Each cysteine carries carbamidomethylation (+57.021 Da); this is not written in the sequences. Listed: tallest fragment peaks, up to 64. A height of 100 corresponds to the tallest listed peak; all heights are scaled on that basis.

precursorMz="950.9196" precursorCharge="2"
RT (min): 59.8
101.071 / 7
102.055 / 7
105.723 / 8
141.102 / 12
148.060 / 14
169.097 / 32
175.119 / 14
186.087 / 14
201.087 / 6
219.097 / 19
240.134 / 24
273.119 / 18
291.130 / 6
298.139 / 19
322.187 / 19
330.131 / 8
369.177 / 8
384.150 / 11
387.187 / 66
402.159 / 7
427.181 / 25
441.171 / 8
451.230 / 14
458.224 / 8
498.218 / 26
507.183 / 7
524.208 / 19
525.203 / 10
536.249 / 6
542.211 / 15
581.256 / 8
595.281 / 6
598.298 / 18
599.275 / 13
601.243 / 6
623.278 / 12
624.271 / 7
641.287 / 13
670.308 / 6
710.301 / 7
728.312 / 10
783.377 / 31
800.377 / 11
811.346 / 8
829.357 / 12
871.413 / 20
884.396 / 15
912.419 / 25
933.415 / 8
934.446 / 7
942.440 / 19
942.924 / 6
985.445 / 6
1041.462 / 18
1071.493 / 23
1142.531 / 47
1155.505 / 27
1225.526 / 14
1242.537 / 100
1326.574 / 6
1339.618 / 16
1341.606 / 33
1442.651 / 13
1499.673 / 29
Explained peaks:
- y1, 175.119
- y2, 322.187
- y3, 451.230
- y4, 598.298
- y6, 783.377
- y7, 912.419
- y8, 1041.462
- y9, 1155.505
- y10, 1242.537
- y11, 1341.606
- y12, 1442.651
- y13, 1499.673
- b4, 402.159
- b4-H2O, 384.150
- b5-H2O, 441.171
- b7-H2O, 641.287
- a1, 102.055
- int. GQ, 186.087
- int. SGQ, 273.119
- Q immonium, 101.071
Putative peptide: ESGQGTVSNEEGQFEFR
Match confidence: firm, 99%
Modifications: none
Formula: C79H117N23O32
Precursor mass error: +0.6 ppm
Matched intensity: 40%
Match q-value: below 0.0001
Order not shown by the fragments: E1-Q4, G12-Q13

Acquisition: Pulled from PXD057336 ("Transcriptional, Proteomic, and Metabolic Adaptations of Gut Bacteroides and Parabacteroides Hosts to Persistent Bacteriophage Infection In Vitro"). Digestion enzyme: trypsin. The instrument was Orbitrap Exploris 480, and the fragmentation method was HCD.